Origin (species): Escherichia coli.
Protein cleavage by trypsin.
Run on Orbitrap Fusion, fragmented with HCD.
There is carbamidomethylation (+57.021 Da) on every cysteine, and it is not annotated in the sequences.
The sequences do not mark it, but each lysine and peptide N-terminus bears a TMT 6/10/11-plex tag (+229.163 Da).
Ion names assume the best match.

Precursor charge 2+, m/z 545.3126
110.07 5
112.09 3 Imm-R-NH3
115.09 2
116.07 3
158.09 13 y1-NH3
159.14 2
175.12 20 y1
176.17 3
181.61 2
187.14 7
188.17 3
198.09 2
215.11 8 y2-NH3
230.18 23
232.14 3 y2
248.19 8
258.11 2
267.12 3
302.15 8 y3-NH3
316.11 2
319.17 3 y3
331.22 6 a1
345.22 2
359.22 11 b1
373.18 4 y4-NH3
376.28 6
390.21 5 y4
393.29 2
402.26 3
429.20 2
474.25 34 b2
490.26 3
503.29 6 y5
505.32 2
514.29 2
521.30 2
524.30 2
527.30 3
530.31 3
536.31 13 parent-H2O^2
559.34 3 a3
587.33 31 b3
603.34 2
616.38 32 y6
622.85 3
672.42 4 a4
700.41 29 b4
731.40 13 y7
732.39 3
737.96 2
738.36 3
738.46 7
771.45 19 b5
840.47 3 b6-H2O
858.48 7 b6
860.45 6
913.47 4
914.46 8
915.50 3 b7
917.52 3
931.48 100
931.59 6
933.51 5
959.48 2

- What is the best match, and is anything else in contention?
  EDLLASGR
Confidence: 99%

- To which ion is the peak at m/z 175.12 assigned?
  The ion y1 gives the peak at m/z 175.12; it corresponds to the last residue (R), charge 1+.